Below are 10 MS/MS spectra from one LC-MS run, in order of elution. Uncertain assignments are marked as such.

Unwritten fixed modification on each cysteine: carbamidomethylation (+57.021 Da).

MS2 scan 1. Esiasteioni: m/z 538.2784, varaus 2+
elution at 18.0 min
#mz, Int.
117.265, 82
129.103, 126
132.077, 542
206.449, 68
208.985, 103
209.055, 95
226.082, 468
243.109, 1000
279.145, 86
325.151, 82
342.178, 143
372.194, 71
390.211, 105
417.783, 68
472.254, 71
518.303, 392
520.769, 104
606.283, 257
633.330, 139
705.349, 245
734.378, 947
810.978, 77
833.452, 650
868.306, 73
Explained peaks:
y4: 518.303
y5 +D: 633.330
y6 +T: 734.378
y7 +V: 833.452
b2 +NQ: 243.109
b3 +V: 342.178
y1-H2O: 129.103
y8-H2O^2+: 472.254
b2-NH3: 226.082
b3-NH3: 325.151
Peptide: NQVTDTNRK (prob. 99%)
Formula: C42H74N16O17
Protein's organism: Homo sapiens
Residues whose order the peaks leave open: N1-Q2, T6-K9

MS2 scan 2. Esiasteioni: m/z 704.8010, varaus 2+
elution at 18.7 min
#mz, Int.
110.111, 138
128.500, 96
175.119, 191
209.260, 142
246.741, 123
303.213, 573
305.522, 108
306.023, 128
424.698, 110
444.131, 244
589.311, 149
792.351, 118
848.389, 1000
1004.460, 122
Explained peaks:
y1 +R: 175.119
y2 +K: 303.213
y5 +NGD: 589.311
y8 +GSD: 848.389
y8^2+: 424.698
y10 +GV: 1004.460
b5-H2O: 444.131
Peptide: DSDSGVGSDNGDKR (prob. 90%)
Formula: C52H85N19O27
Protein's organism: Homo sapiens
Residues whose order the peaks leave open: D1-S4, G5-V6, G7-D9, N10-D12

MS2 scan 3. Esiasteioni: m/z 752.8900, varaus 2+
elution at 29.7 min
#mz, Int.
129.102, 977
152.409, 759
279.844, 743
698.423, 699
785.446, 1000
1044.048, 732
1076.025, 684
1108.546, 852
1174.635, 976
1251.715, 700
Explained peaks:
y6: 698.423
y7 +S: 785.446
y11: 1174.635
Peptide: MAQSSSKSPELLAR (prob. 60%)

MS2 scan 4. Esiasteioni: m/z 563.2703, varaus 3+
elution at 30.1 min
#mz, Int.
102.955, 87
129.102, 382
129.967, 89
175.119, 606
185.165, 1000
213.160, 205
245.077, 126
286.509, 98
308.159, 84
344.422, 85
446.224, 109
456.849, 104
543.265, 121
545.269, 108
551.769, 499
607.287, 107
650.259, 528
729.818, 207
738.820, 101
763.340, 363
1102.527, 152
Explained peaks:
y1 +R: 175.119
y5: 650.259
y6 +I: 763.340
y7^2+ +K: 446.224
y9 +PN: 1102.527
y9^2+: 551.769
b2 +IV: 213.160
y9-NH3^2+: 543.265
y10-H2O^2+: 607.287
y12-NH3^2+: 729.818
a2: 185.165
internal ED: 245.077
Peptide: IVEDEPNKICEADR (prob. 90%)
Formula: C69H114N20O27S
Protein's organism: Homo sapiens
Residues whose order the peaks leave open: I1-V2, E3-E5, P6-N7, C10-D13

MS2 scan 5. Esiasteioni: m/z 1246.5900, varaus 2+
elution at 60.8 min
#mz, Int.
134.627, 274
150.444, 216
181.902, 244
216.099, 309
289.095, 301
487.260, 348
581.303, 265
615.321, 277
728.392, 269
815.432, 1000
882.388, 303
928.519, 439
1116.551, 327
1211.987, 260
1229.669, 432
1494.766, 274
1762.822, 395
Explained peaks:
y5: 487.260
y6 +Q: 615.321
y7 +I: 728.392
y8 +S: 815.432
y9 +I: 928.519
y12 +LGM: 1229.669
y17: 1762.822
b2 +SQ: 216.099
internal QC: 289.095
Peptide: SQCQLIDSSEDLGMISIQGPASR (prob. 90%)
Formula: C101H170N30O39S2
Protein's organism: Homo sapiens
Residues whose order the peaks leave open: S1-Q2, C3-I6, D7-D11, L12-M14, G19-R23

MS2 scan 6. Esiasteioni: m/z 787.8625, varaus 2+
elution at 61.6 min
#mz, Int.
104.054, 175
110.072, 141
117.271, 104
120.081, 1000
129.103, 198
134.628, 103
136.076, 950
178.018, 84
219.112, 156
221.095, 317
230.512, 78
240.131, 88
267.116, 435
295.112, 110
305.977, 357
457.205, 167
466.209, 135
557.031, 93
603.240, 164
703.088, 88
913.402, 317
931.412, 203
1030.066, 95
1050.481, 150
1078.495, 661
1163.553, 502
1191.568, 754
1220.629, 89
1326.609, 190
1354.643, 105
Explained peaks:
y2 +MA: 221.095
b5: 603.240
b8 +INT: 931.412
b8^2+: 466.209
b9 +F: 1078.495
b10 +I: 1191.568
b11 +Y: 1354.643
b8-H2O: 913.402
b8-H2O^2+: 457.205
internal YM-CO: 267.116
internal YM: 295.112
immonium M: 104.054
immonium F: 120.081
immonium Y: 136.076
Peptide: RDESDINTFIYMA (prob. 90%)
Formula: C68H103N17O24S
Protein's organism: Homo sapiens
Residues whose order the peaks leave open: R1-D5, I6-T8, M12-A13

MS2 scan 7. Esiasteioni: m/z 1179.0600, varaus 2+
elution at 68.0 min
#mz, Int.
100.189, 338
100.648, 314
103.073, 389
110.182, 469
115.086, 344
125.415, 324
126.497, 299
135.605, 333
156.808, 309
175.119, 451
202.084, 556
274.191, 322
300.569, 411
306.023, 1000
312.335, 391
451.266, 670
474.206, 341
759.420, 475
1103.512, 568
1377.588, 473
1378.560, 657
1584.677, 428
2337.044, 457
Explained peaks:
y1 +R: 175.119
y2 +V: 274.191
y6: 759.420
y12: 1584.677
b2 +SN: 202.084
Peptide: SNILTLMYQCMQDKMPEVR (prob. 90%)
Formula: C99H165N27O31S4
Protein's organism: Homo sapiens
Residues whose order the peaks leave open: S1-N2, I3-M7, Y8-D13, K14-E17

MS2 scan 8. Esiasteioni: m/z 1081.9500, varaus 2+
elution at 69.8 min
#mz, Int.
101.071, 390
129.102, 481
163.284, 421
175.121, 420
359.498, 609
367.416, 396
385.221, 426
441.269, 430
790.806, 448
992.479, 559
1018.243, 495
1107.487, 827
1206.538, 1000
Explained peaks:
y1 +R: 175.121
y7: 992.479
y8 +D: 1107.487
y9 +V: 1206.538
Peptide: ETDTM(ox)DTFVDSAWYYFR (prob. 90%)
Formula: C98H131N21O33S
Protein's organism: Homo sapiens
Residues whose order the peaks leave open: E1-F8, S11-F16

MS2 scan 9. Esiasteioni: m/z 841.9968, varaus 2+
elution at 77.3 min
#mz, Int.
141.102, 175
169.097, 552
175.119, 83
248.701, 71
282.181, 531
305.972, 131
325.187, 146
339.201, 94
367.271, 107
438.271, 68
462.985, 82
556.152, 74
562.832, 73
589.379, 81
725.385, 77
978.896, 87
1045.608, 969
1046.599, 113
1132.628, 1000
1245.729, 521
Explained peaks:
y1 +R: 175.119
y9: 1045.608
y10 +S: 1132.628
y11 +L: 1245.729
b4: 325.187
b5 +L: 438.271
internal PA-CO: 141.102
internal PA: 169.097
internal PAL: 282.181
Peptide: GVPALLSPELLYALAR (prob. 90%)
Formula: C79H131N19O21
Protein's organism: Homo sapiens
Residues whose order the peaks leave open: G1-A4, P8-A15

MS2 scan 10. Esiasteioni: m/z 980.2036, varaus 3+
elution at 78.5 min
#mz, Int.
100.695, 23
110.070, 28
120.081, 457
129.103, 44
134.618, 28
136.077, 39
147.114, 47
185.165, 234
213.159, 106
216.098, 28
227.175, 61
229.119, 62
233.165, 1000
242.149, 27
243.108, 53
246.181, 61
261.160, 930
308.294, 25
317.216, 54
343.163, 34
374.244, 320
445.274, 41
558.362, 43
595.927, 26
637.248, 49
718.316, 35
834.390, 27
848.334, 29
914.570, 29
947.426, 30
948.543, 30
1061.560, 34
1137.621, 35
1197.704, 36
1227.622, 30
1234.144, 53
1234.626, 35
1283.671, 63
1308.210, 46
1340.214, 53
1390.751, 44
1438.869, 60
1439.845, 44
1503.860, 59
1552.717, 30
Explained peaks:
y1 +K: 147.114
y2 +V: 246.181
y3 +A: 317.216
y4 +Q: 445.274
y5 +L: 558.362
y8 +KDI: 914.570
y18^2+: 1061.560
b2 +FI: 261.160
b3 +L: 374.244
y1-H2O: 129.103
y13-CH4SO: 1438.869
a2: 233.165
internal LV-CO: 185.165
internal LV: 213.159
internal NT: 216.098
internal IL: 227.175
internal VE: 229.119
internal LQ: 242.149
internal VEN: 343.163
immonium F: 120.081
immonium Y: 136.077
Peptide: FILVENTYEEVVLQTVM(ox)KDILQAVK (prob. 90%)
Formula: C134H220N30O41S
Protein's organism: Homo sapiens
Residues whose order the peaks leave open: F1-I2, V4-T7, Y8-M17, K18-I20

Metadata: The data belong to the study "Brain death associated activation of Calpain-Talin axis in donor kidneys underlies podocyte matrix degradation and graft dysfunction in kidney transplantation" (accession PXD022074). Sampled organism(s): Homo sapiens. Proteolysis was carried out with trypsin. Measured on Q Exactive HF.